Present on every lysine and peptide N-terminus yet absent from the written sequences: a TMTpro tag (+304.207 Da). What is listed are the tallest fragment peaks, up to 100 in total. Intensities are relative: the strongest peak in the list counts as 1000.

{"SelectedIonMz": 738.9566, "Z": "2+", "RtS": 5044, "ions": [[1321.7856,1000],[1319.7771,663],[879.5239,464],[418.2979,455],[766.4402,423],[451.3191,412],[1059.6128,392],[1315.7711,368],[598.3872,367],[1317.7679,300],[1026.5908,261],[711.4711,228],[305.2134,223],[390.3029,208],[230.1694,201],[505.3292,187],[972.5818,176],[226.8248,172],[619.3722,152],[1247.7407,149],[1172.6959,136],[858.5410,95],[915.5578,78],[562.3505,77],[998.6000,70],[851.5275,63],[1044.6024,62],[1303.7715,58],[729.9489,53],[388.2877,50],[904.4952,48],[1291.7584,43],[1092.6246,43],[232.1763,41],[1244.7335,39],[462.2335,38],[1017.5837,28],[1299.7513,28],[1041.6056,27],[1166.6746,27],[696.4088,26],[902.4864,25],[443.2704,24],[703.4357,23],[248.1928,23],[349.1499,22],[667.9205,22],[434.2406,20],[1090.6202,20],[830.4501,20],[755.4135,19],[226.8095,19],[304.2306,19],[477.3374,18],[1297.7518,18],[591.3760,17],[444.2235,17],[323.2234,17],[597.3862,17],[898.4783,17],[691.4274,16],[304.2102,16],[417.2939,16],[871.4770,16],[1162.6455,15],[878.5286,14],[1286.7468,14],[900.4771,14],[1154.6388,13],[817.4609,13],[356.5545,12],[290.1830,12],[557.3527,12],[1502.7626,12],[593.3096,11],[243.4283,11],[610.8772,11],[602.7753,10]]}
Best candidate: LSGGFLFK [very high]
Chemical formula: C59[13C]14H115N11[15N]4O16
Monoisotopic mass: 1475.8997 Da
Error: -0.7 ppm
Backbone bonds with an ion: 7 of 7
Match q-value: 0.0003
Interpreted peaks: 451.32 is y1, 598.39 is y2, 711.47 is y3, 858.54 is y4, 915.56 is y5, 972.58 is y6, 1059.61 is y7, 418.30 is b1, 505.33 is b2, 562.35 is b3, 619.37 is b4, 766.44 is b5, 879.52 is b6, 1026.59 is b7, 1041.61 is y7-H2O, 390.30 is a1, 477.34 is a2, 591.38 is a4, 851.53 is a6, 998.60 is a7, 729.95 is precursor-H2O²⁺, 349.15 is int. SGGF, 305.21 is cleaved tag

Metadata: Digestion was done with trypsin. The peptides were measured on Orbitrap Fusion Lumos.